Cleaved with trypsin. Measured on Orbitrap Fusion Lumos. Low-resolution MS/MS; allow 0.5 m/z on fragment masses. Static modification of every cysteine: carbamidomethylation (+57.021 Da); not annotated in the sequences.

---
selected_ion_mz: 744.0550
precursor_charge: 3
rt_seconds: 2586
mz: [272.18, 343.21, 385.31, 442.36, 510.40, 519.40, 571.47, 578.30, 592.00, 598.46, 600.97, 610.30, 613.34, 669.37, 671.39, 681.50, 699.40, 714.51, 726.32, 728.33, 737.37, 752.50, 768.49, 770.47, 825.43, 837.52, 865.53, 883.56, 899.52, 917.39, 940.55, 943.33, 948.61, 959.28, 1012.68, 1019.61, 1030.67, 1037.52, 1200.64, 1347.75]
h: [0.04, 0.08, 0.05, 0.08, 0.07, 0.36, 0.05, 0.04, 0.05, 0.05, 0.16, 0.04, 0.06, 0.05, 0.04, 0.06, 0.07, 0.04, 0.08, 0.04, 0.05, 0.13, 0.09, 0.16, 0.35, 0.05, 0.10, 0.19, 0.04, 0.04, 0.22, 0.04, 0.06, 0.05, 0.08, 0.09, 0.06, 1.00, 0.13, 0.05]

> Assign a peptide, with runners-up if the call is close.
TAIQTLAALFYPDGPNDVAPR
Confidence in the match: 99%

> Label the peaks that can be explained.
ion	m/z
y10	1037.52
y10 2+	519.40
y8	825.43
y9	940.55
b9	883.56
y11 2+	600.97
b8	770.47
y11	1200.64
b8-H2O	752.50
b9-H2O	865.53
y7	768.49
b20-H2O 2+ or y10-H2O	1019.61
b10-H2O	1012.68
y3	343.21
y4	442.36
y10-H2O 2+	510.40
b7	699.40
b10	1030.67
b7-H2O	681.50
y12	1347.75
b16 2+	837.52
y11-H2O 2+	592.00
y2	272.18
y6	671.39

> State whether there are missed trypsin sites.
No site was missed.

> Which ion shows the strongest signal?
The ion y10 gives the peak at m/z 1037.52; it corresponds to the last 10 residues (PDGPNDVAPR), charge 1+.